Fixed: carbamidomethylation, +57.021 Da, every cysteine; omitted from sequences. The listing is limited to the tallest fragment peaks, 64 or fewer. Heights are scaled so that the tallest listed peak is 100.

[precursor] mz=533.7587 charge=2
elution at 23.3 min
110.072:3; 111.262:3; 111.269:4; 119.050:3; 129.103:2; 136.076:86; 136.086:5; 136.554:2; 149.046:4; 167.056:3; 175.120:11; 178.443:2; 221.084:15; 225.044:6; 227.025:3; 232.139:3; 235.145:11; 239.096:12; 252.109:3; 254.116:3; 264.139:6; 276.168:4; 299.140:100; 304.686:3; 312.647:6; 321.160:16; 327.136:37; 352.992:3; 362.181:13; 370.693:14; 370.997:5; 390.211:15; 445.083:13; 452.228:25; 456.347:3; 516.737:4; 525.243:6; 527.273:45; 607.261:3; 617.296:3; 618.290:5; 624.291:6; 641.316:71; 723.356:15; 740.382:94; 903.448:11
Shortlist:
#1 YYVNHNTR - 99%
Modified residues: none
Formula: C47H67N15O14
Observed mass: 1065.503 Da
Order not fixed by the main ion series: none
Ion assignments:
110.072 → imm(H)
136.076 → imm(Y)
175.120 → y1
252.109 → int NH
264.139 → y4^2
276.168 → y2
299.140 → a2
312.647 → y5-NH3^2
321.160 → y5^2
327.136 → b2
362.181 → y6-NH3^2
370.693 → y6^2
390.211 → y3
452.228 → y7^2
525.243 → parent-NH3^2
527.273 → y4
624.291 → y5-NH3
641.316 → y5
723.356 → y6-NH3
740.382 → y6
903.448 → y7

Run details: Sampled organism(s): Homo sapiens. Ion dissociation was performed by HCD.